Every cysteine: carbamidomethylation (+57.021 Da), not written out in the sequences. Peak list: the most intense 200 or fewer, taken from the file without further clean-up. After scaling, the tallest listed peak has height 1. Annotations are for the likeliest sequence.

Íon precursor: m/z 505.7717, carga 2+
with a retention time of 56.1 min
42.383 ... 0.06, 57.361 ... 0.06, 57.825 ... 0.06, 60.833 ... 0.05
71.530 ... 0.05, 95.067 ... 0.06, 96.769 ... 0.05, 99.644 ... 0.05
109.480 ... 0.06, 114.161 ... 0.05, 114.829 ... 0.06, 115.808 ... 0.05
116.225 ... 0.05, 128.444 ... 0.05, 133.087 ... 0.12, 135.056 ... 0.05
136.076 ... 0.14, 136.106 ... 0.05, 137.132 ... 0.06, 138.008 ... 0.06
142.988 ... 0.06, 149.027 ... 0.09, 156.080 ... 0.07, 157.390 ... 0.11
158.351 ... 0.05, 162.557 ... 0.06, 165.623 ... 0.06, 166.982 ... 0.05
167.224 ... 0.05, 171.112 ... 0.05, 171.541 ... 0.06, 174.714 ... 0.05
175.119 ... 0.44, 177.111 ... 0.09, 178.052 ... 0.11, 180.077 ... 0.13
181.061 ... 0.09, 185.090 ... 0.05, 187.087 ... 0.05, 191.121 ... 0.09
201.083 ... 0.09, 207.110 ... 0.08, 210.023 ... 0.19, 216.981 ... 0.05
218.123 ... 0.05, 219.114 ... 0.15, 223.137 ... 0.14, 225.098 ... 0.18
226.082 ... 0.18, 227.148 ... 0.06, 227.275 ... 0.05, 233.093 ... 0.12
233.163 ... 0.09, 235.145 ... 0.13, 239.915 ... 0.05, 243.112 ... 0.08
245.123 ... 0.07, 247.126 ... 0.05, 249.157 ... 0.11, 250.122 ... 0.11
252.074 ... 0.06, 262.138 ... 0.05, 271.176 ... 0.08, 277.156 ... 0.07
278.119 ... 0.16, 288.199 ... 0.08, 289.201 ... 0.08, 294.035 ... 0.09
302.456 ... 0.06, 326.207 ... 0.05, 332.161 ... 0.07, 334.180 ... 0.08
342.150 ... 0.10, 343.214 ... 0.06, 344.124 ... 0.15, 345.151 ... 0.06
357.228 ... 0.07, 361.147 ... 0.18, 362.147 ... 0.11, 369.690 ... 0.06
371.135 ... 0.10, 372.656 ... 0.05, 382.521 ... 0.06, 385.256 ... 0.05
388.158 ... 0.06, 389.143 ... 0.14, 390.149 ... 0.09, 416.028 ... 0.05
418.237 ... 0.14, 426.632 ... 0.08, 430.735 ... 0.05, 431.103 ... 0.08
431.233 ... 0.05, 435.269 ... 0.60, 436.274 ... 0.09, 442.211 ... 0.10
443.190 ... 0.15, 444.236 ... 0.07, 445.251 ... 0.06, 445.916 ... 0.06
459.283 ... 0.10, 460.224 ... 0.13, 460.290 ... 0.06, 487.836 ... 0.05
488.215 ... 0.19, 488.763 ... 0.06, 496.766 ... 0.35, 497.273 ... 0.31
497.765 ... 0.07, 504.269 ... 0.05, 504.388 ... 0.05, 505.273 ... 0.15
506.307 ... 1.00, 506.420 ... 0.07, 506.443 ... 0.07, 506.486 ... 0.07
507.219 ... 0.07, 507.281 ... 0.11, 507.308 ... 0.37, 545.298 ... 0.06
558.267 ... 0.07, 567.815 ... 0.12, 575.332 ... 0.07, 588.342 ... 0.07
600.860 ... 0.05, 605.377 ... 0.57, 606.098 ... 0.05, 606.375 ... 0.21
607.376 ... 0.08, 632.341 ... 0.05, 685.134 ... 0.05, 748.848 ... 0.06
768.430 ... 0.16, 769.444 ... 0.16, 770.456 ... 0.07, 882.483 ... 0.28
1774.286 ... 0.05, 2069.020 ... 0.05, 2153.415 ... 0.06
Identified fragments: y1 175.12, y2 288.20, y3 435.27, y5 605.38, y6 768.43, y7 882.48, b2 243.11, y2-17 271.18, y3-17 418.24, y5-17 588.34, b2-18 225.10, b2-17 226.08, b3-18 388.16, b3-17 389.14, b4-17 488.22, b5-18 558.27, parent-18^2 496.77, imm(Y) 136.08, y3 iso1 436.27, y5 iso1 606.38, y5 iso2 607.38
Sequence: QNYVAFLR
Reliability: 0.99
Not ruled out: none found
Formula: C47H71N13O12
Bond coverage: 6 of 7
Protein: Glutamate-rich WD repeat-containing protein 1 (CHLRE_17g724850v5, A0A2K3CQJ9)
Location: 106-113
Organism: Chlamydomonas reinhardtii

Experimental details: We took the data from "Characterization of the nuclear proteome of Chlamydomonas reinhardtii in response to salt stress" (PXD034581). The sample comes from Chlamydomonas reinhardtii. Digest: trypsin. Instrument | maXis.